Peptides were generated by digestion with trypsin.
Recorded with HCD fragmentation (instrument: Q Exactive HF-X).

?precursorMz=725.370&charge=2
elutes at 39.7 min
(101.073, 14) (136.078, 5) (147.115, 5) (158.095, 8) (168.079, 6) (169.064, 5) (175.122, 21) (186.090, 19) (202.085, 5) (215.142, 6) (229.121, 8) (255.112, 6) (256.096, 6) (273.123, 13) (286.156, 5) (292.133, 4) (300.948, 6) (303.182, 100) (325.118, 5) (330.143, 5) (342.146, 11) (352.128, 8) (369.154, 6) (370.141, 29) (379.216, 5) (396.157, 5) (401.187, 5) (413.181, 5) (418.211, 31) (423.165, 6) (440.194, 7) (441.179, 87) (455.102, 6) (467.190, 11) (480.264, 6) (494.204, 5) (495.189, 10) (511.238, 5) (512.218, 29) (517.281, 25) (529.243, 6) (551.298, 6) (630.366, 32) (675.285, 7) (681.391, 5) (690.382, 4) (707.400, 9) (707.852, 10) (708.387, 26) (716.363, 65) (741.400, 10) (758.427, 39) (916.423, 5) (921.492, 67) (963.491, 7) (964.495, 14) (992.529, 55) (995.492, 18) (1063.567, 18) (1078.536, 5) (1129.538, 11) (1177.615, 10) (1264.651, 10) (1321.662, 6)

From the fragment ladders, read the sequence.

Since the precursor at m/z 725.370 has charge 2+, its neutral mass is 1448.725 Da.

From the C-terminus, the y series, with water plus one proton (19.018) as its origin:
y1 175.122: +156.104 = R
y2 303.182: +128.060 = Q
y3 418.211: +115.029 = D
y4 517.281: +99.070 = V
y5 630.366: +113.085 = L/I
y6 758.427: +128.061 = Q
y7 921.492: +163.065 = Y
y8 992.529: +71.037 = A
y9 1063.567: +71.038 = A
y10 1177.615: +114.048 = N
y11 1264.651: +87.036 = S
y12 1321.662: +57.011 = G
Delta mass, final y ion to intact peptide (MH+): 128.07 = Q

b ions: N-terminus first, starting mass one proton (1.007):
b2 186.090: +185.083 = perhaps A + N, or G + Q (order unknown)
b3 273.123: +87.033 = S
b? 529.243: +256.120 = possibly Q + Q

Answer: the peptide is QGSNAAYQLVDQR, with calculated mass 1448.701 Da. Caveat: nothing in these steps tells L from I.

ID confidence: 99%
Fragment ions:
| m/z | ion |
|---|---|
| 303.182 | y2 |
| 441.179 | b5-17 |
| 921.492 | y7 |
| 716.363 | parent-18^2 |
| 992.529 | y8 |
| 758.427 | y6 |
| 630.366 | y5 |
| 418.211 | y3 |
| 512.218 | b6-17 |
| 370.141 | b4-17 |
| 517.281 | y4 |
| 175.122 | y1 |
| 186.090 | b2 |
| 1063.567 | y9 |
| 101.073 | a1 |
| 273.123 | b3 |
| 1129.538 | b11-18 |
| 1177.615 | y10 |
| 741.400 | y6-17 |
| 1264.651 | y11 |
| 158.095 | a2 |
| 675.285 | b7-17 |
| 440.194 | b5-18 |
| 369.154 | b4-18 |
| 255.112 | b3-18 |
| 168.079 | b2-18 |
| 529.243 | b6 |
| 256.096 | b3-17 |
| 1321.662 | y12 |
| 202.085 | internal SN |
| 511.238 | b6-18 |
| 286.156 | y2-17 |
| 169.064 | b2-17 |
| 330.143 | internal GSNA |
| 401.187 | y3-17 |
| 136.078 | imm. Y |
| 916.423 | b9-17 |
| 292.133 | internal YQ |